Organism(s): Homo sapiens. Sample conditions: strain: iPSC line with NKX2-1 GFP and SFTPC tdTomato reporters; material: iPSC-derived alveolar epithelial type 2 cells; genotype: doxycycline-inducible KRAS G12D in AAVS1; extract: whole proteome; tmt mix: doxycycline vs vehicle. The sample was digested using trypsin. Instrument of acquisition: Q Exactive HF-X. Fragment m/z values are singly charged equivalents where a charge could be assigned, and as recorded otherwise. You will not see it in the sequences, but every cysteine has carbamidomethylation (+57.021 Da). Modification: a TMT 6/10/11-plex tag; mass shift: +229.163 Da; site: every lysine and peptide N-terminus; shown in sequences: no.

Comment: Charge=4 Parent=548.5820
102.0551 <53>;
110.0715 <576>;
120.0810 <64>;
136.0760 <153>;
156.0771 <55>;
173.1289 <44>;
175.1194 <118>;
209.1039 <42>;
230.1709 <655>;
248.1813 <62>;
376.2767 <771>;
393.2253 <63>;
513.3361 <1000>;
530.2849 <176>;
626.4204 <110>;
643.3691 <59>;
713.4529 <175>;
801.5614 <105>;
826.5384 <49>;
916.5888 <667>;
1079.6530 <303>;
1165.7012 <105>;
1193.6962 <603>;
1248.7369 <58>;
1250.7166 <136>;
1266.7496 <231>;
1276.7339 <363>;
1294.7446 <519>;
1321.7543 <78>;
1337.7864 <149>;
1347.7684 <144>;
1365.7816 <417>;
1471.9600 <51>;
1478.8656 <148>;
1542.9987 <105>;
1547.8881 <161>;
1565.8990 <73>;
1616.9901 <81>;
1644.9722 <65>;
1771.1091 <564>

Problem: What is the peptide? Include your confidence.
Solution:
1. TLKDYNTALSLHK, secure

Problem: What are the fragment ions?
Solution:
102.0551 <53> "?";
110.0715 <576> "immonium H";
120.0810 <64> "?";
136.0760 <153> "immonium Y";
156.0771 <55> "?";
173.1289 <44> "?";
175.1194 <118> "?";
209.1039 <42> "?";
230.1709 <655> "whole tag";
248.1813 <62> "?";
376.2767 <771> "y1";
393.2253 <63> "?";
513.3361 <1000> "y2";
530.2849 <176> "?";
626.4204 <110> "y3";
643.3691 <59> "?";
713.4529 <175> "y4";
801.5614 <105> "b3";
826.5384 <49> "y5";
916.5888 <667> "b4";
1079.6530 <303> "b5";
1165.7012 <105> "a6";
1193.6962 <603> "b6";
1248.7369 <58> "?";
1250.7166 <136> "?";
1266.7496 <231> "a7";
1276.7339 <363> "b7-H2O";
1294.7446 <519> "b7";
1321.7543 <78> "?";
1337.7864 <149> "a8";
1347.7684 <144> "b8-H2O";
1365.7816 <417> "b8";
1471.9600 <51> "?";
1478.8656 <148> "b9";
1542.9987 <105> "?";
1547.8881 <161> "b10-H2O";
1565.8990 <73> "b10";
1616.9901 <81> "?";
1644.9722 <65> "?";
1771.1091 <564> "?"